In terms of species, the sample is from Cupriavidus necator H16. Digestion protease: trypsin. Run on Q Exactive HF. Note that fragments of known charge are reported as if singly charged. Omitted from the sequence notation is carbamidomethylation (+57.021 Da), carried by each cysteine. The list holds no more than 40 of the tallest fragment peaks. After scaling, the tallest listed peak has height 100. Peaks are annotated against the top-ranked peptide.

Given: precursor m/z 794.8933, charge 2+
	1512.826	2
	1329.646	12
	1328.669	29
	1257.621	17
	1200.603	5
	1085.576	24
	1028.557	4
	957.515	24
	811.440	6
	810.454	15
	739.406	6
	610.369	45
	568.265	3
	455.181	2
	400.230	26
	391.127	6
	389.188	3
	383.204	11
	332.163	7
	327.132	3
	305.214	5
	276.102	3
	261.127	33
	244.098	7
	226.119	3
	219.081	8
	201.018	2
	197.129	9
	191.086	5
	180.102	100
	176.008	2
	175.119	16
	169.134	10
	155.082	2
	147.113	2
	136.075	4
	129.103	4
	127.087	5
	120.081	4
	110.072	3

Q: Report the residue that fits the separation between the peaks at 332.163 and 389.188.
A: The match is glycine (G): gap 57.025, residue mass 57.021.

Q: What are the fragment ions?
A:
- imm(F), 120.081
- y1, 175.119
- int. M(+15.99)A-CO, 191.086
- b2-CH4SO, 197.129
- int. M(+15.99)A, 219.081
- int. PQ, 226.119
- b2, 261.127
- int. M(+15.99)AG, 276.102
- b3, 332.163
- y3-NH3, 383.204
- b4, 389.188
- int. M(+15.99)AGD, 391.127
- y3, 400.230
- y5, 610.369
- y6, 739.406
- y7, 810.454
- y8, 957.515
- y9, 1028.557
- y10, 1085.576
- y11, 1200.603
- y12, 1257.621
- y13, 1328.669

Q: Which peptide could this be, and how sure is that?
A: IM(+15.99)AGDGAFAEPLPQR
Probability correct: 99%

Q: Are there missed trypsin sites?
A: Zero missed sites.

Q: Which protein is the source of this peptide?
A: Hypothetical membrane associated protein (H16_A2590, Q0K8J8), residues 131 to 145.

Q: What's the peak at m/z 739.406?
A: m/z 739.406: y6, the last 6 residues (EPLPQR), charge 1+.

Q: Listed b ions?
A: b2, b3 and b4.